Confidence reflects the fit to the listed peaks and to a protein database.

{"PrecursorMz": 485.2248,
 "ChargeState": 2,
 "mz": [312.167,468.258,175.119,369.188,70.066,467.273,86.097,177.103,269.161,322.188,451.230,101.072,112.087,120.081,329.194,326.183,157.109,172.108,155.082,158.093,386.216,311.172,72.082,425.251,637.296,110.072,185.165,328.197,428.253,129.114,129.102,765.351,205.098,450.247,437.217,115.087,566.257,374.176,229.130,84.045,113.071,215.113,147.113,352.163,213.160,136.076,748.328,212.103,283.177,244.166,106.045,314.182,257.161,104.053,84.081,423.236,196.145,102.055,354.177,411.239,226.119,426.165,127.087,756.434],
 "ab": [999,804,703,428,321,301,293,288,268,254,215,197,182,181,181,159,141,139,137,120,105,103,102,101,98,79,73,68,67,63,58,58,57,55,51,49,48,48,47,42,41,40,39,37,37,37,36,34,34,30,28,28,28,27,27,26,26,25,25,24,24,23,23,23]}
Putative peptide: GFQAEDFR
Probability correct: 99%
Lower-ranked matches: none in contention
Modifications: none | Formula: C43H60N12O14 | Precursor error: -0.2 ppm | Share of listed intensity explained: 31% | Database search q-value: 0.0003 | Protein: Serine hydroxymethyltransferase (glyA1, A0ABY3YXY0) | Residues: 376-383 | Observed mass: 968.435 Da
Matched peaks: E-H2O immonium = 84.045; Q immonium = 101.072; E immonium = 102.055; R-NH3 immonium = 112.087; F immonium = 120.081; R immonium = 129.114; y1-H2O+ = 157.109; y1-NH3+ = 158.093; y1+ = 175.119; a2+ = 177.103; b2+ = 205.098; y2+ = 322.188; y6-H2O++ = 374.176; y3+ = 437.217; y4+ = 566.257; y5+ = 637.296; y6-NH3+ = 748.328; y6+ = 765.351

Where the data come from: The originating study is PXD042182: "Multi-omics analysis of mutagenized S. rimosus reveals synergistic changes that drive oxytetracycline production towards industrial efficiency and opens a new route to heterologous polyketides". The biological material was derived from Streptomyces rimosus subsp. rimosus. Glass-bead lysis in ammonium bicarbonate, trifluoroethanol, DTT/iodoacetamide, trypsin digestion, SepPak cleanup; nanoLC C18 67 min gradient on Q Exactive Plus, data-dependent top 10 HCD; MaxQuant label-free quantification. Conditions of this sample: material: cells. Protease used: trypsin. Processing: isotope clusters collapsed and converted to charge 1; other peaks left as measured.